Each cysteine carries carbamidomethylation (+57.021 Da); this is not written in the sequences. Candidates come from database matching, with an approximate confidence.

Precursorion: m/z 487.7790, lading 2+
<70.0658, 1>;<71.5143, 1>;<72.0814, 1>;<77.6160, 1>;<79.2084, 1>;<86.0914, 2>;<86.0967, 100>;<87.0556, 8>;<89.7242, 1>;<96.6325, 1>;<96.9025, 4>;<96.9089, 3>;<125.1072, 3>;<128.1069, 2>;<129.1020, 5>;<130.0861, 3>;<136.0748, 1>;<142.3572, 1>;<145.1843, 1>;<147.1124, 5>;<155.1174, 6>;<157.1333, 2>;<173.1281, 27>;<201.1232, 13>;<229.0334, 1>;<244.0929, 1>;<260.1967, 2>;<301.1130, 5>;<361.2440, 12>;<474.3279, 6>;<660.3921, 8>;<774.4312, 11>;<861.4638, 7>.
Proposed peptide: LSNGEITLK
Confidence: 99%
Lower-ranked matches: none found
Calculated mass: 973.5444 Da; Mass error: -1.0 ppm; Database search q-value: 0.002
Peak assignments:
m/z 86.10: imm. L/I
m/z 87.06: imm. N
m/z 129.10: y1-H2O+
m/z 130.09: y1-NH3+
m/z 147.11: y1+
m/z 173.13: a2+
m/z 201.12: b2+
m/z 260.20: y2+
m/z 301.11: int NGE
m/z 361.24: y3+
m/z 474.33: y4+
m/z 660.39: y6+
m/z 774.43: y7+
m/z 861.46: y8+

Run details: The peptides come from proteins digested with trypsin. Fragmentation was carried out by HCD, with Q Exactive as the instrument.